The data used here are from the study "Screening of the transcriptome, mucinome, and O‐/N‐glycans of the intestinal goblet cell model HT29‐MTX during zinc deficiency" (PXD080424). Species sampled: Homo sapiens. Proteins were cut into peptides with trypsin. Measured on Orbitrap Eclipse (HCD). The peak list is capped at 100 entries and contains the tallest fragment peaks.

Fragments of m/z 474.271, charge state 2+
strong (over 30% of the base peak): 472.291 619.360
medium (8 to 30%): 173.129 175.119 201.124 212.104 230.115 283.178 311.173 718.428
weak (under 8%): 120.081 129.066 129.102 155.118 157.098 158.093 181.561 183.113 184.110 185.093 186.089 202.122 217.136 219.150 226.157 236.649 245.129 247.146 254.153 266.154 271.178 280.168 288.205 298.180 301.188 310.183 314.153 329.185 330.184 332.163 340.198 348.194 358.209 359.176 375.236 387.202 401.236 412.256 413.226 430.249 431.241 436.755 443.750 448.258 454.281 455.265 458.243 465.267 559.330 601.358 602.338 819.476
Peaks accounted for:
y1 +R: 175.12
y2 +L: 288.21
y3 +S: 375.24
y4 +P: 472.29
y4 2+: 236.65
y5 +F: 619.36
y5 2+: 310.18
y6 +V: 718.43
y7 +T: 819.48
b2 +GA: 129.07
b3 +T: 230.12
b4 +V: 329.19
y1-NH3: 158.09
y2-NH3: 271.18
y3-NH3: 358.21
y4-H2O: 454.28
y4-NH3: 455.27
y5-NH3: 602.34
y7-H2O 2+: 401.24
y8-H2O 2+: 436.76
b3-H2O: 212.10
b4-H2O: 311.17
b5-H2O: 458.24
a3: 202.12
a4: 301.19
p-H2O 2+: 465.27
internal PS-CO: 157.10
internal TV-CO: 173.13
internal TV-H2O: 183.11
internal PS: 185.09
internal TV: 201.12
internal FP-CO: 217.14
internal VF-CO: 219.15
internal FP: 245.13
internal VF: 247.15
internal FPS-H2O: 314.15
internal TVF-H2O: 330.18
internal FPS: 332.16
internal TVF: 348.19
immonium F: 120.08
Possible identities:
- GATVFPSLR | 99%
Mods: none
Share of listed intensity explained: 85%
Cleavages seen: 7 of 8
Protein: Mucin-5AC (MUC5AC, P98088)
Residues: 56-64
Protein's organism: Homo sapiens
Neutral mass: 946.527 Da
Order taken from the database: G1-A2